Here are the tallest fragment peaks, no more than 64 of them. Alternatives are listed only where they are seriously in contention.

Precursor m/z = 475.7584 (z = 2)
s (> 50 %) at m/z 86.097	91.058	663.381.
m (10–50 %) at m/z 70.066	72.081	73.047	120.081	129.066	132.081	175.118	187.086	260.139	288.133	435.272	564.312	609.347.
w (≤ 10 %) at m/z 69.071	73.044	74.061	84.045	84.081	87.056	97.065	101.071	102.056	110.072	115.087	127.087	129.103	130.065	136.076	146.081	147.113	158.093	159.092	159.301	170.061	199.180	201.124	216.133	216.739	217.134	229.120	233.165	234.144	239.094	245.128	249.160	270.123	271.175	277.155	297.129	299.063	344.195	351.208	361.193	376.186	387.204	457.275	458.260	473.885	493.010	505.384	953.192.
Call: TWVEFLR
Probability correct: 0.80
Other possibilities: none found
Measured neutral mass: 949.502 Da
Annotation: 72.081 is immonium V; 74.061 is a_1; 84.045 is immonium E-18; 86.097 is immonium L/I; 102.056 is immonium E; 120.081 is immonium F; 158.093 is y_1-17; 159.092 is immonium W; 175.118 is y_1; 201.124 is internal VE-28; 229.120 is internal VE; 260.139 is a_2; 270.123 is b_2-18; 271.175 is y_2-17; 288.133 is b_2; 376.186 is internal VEF; 387.204 is b_3; 435.272 is y_3; 564.312 is y_4; 663.381 is y_5

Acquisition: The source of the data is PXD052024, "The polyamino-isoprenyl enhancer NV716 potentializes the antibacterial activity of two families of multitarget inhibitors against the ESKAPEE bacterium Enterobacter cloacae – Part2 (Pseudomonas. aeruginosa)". Sample: Pseudomonas aeruginosa BWHPSA046. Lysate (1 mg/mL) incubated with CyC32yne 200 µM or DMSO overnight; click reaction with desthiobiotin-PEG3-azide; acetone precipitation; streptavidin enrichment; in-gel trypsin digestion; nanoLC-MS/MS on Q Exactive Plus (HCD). Proteolysis: trypsin. Data acquired on Q Exactive Plus. Charge deconvolution was applied to those fragments whose charge was readable.